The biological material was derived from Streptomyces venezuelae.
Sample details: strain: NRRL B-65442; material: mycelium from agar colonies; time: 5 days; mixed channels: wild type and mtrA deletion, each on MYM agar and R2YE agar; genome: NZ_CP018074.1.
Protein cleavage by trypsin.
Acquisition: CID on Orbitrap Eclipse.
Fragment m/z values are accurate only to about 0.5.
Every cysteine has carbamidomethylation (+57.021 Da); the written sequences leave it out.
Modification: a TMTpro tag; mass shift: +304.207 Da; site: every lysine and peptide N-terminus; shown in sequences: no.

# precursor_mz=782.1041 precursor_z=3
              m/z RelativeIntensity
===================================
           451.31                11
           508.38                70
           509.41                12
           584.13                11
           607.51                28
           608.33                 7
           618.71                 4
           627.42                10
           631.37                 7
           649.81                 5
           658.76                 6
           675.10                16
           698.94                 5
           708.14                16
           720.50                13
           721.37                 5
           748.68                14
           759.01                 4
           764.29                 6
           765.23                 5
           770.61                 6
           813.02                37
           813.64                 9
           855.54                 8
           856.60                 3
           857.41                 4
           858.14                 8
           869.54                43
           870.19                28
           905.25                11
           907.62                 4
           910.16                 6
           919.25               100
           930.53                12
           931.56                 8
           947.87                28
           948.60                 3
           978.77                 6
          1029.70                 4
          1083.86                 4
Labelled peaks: y1 451.31 | y2 508.38 | y2 M+1 509.41 | b8²⁺ 584.13 | y3 607.51 | y3 M+1 608.33 | b9²⁺ 627.42 | b3 631.37 | b10-H2O²⁺ 675.10 | y10-H2O²⁺ 698.94 | y10²⁺ 708.14 | y4 720.50 | y4 M+1 721.37 | b11²⁺ 748.68 | b12²⁺ 813.02 | b13²⁺ 869.54 | b14-H2O²⁺ 910.16 | b14²⁺ 919.25 | b6 930.53 | b6 M+1 931.56 | b15²⁺ 947.87 | b7 1029.70
Proposed sequence: NPDLADVHSLEELVGK
Certainty: secure, 99%
Alternative assignments: none found
PTMs: only the fixed ones
Theoretical neutral mass: 2343.2931 Da
Error: -1.1 ppm
Intensity explained: 79%
Bond coverage: 10 of 15
Protein: Decarboxylating 6-phosphogluconate dehydrogenase (gnd, A0A5P2ASB5)
Protein positions: 32-47
Organism: Streptomyces venezuelae
Observed mass: 2343.290 Da
Residues the ladder does not order: N1-D3, L4-D6, L10-E11